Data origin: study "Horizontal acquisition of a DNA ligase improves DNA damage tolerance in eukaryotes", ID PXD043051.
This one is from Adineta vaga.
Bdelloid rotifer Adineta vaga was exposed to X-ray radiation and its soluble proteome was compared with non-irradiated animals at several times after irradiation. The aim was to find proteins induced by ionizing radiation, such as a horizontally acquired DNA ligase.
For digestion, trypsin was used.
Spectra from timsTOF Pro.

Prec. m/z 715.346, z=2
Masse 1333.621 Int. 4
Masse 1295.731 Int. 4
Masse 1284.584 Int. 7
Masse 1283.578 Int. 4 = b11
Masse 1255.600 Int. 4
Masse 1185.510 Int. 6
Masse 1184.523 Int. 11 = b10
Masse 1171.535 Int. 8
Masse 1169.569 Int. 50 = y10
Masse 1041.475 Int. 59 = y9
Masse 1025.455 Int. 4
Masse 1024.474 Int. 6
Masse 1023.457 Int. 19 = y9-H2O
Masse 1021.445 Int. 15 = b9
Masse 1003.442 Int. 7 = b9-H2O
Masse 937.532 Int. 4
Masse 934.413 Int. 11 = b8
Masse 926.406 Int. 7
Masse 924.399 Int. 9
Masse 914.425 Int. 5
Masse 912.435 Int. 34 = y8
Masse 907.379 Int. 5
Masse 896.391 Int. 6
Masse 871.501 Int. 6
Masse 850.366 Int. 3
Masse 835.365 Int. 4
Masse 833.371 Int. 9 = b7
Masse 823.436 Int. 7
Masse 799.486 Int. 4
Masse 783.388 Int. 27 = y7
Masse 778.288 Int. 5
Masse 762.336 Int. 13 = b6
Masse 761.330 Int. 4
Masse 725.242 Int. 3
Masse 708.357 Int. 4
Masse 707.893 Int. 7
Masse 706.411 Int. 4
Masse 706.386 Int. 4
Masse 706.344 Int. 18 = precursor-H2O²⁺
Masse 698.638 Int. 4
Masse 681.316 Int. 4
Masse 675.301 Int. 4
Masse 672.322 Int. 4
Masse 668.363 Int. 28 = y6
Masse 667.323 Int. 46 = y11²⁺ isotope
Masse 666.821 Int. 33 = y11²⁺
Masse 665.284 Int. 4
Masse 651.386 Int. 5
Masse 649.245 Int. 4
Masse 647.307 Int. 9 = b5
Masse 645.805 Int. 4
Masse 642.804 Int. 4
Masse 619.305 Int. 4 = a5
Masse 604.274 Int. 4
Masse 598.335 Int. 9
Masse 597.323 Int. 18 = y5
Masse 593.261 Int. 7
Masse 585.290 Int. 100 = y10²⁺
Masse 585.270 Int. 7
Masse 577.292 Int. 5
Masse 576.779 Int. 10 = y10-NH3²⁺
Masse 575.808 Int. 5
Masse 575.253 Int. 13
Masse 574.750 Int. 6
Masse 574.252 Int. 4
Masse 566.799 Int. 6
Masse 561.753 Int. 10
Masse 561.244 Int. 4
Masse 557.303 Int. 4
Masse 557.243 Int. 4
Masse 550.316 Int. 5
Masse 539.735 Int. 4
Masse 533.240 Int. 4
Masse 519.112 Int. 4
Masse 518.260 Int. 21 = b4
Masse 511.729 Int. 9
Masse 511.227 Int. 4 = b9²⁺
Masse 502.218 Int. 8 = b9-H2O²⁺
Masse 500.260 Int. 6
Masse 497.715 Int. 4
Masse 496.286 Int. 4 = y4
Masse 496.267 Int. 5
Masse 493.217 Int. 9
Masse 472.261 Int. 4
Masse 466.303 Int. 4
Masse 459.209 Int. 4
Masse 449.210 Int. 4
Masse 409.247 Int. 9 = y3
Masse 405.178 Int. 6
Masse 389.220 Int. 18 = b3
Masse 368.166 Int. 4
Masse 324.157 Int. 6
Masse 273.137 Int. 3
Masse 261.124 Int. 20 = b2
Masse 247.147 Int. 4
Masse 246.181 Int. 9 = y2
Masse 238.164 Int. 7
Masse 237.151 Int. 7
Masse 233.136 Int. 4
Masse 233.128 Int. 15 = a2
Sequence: PYKEEDATSYVK
Conf.: 99%
Modified residues: none
Calculated monoisotopic mass: 1428.6773 Da
Matched intensity: 63%
Backbone bonds with an ion: 11 of 11
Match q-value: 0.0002
Stretches of unproven order: none